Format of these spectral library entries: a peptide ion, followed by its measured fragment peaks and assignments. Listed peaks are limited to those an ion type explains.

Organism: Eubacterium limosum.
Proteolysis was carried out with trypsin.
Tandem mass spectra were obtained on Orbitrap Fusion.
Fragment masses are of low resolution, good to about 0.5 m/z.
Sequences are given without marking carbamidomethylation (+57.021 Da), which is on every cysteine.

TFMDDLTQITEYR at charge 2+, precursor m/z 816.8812
338.2; 59% (y2)
467.2; 45% (y3)
568.3; 100% (y4)
569.3; 19% (y4 iso1)
681.4; 42% (y5)
693.1; 48% (y11(2+))
705.3; 22% (b6-H2O)
723.4; 34% (b6)
808.1; 54% (prec-H2O(2+))
809.4; 28% (y6)
910.5; 77% (y7)
911.5; 29% (y7 iso1)
934.4; 23% (b8-H2O)
1065.5; 62% (b9)
1138.7; 21% (y9)
1166.6; 25% (b10)
1253.7; 22% (y10)
1277.6; 19% (b11-H2O)
1295.7; 27% (b11)
1384.7; 34% (y11)
Certainty: very high

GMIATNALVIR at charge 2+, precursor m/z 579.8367
387.3; 22% (y3)
486.0; 26% (y9(2+))
570.6; 100% (prec-H2O(2+))
772.4; 17% (b8)
786.5; 17% (y7)
857.6; 16% (y8)
984.6; 17% (b10)
Certainty: very high